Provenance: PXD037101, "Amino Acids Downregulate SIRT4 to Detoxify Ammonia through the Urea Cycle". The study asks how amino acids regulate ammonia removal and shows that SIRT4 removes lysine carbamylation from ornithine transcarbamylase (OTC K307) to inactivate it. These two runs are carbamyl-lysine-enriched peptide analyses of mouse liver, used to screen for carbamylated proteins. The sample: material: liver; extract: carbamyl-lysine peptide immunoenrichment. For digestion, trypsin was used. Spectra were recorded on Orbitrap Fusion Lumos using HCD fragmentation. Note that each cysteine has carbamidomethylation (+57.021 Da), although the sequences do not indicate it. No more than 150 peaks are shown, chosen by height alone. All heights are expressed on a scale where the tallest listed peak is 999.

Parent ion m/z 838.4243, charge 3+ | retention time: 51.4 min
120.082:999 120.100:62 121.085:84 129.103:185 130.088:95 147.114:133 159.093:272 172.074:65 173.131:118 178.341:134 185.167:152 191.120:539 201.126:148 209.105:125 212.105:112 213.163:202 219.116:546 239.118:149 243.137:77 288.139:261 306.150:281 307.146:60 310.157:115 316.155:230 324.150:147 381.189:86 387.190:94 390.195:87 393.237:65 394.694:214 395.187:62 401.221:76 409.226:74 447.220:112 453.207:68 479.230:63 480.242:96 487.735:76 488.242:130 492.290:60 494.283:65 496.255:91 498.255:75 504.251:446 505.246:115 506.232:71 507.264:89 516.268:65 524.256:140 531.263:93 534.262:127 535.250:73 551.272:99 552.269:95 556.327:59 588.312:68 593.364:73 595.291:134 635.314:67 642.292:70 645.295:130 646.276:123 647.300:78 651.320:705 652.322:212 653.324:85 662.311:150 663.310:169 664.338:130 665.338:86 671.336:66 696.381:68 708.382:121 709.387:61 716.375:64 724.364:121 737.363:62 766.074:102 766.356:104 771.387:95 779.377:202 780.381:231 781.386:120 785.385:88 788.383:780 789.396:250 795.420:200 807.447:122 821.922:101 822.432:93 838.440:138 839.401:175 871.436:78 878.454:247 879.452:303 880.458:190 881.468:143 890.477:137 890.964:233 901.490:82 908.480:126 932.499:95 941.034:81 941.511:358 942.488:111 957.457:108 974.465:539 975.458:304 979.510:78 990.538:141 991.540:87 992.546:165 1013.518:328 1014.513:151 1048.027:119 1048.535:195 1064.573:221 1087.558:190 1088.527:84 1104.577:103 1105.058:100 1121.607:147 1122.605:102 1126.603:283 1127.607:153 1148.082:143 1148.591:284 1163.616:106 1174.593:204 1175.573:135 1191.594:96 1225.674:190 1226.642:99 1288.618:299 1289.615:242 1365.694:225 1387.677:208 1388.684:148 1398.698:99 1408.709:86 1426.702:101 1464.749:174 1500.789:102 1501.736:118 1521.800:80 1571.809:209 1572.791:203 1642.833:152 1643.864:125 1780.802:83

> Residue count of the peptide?
The peptide is 23 residues long.

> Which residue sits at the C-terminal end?
Lysine, K.

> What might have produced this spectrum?
1) FASLDVTHAALVNSLWHFGGNEK (99%)

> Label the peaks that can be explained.
147.114 [y1] | 390.195 [y3] | 447.220 [y4] | 504.251 [y5] | 651.320 [y6] | 788.383 [y7] | 394.694 [y7^2] | 974.465 [y8] | 487.735 [y8^2] | 1087.558 [y9] | 1288.618 [y11] | 1387.677 [y12] | 1500.789 [y13] | 1571.809 [y14] | 1642.833 [y15] | 821.922 [y15^2] | 890.477 [y16^2] | 990.538 [y18^2] | 1048.027 [y19^2] | 1104.577 [y20^2] | 1148.082 [y21^2] | 219.116 [b2] | 306.150 [b3] | 534.262 [b5] | 871.436 [b8] | 942.488 [b9] | 1013.518 [b10] | 507.264 [b10^2] | 1126.603 [b11] | 1225.674 [b12] | 129.103 [y1-H2O] | 130.088 [y1-NH3] | 1174.593 [y22-H2O^2] | 288.139 [b3-H2O] | 401.221 [b4-H2O] | 716.375 [b7-H2O] | 498.255 [b10-H2O^2] | 1408.709 [b14-H2O] | 1521.800 [b15-H2O] | 1175.573 [b22-NH3^2] | 191.120 [a2] | 838.440 [precursor^3] | 172.074 [internal GN] | 173.131 [internal SL-CO] | 185.167 [internal LV-CO] | 201.126 [internal SL] | 209.105 [internal HA] | 213.163 [internal LV] | 239.118 [internal TH] | 310.157 [internal THA] | 316.155 [internal SLD] | 324.150 [internal WH] | 387.190 [internal ASLD] | 409.226 [internal VTHA] | 120.082 [immonium F] | 159.093 [immonium W] | 121.085 [immonium F isotope] | 652.322 [y6 isotope] | 653.324 [y6 2nd isotope] | 1014.513 [b10 isotope] | 1048.535 [y19^2 isotope] | 1127.607 [b11 isotope] | 1148.591 [y21^2 isotope] | 1289.615 [y11 isotope] | 1388.684 [y12 isotope]

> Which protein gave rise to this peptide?
Glycine N-acyltransferase-like protein Keg1 (Keg1, Q9DCY0), residues 169 to 191.

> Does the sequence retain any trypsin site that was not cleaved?
Missed cleavages: none.

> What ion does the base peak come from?
The peak at m/z 120.082 is the ion immonium F, which here means the immonium ion of phenylalanine.

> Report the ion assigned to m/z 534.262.
m/z: 534.262 | Ion: b5 | Description: the first 5 residues (FASLD), charge 1+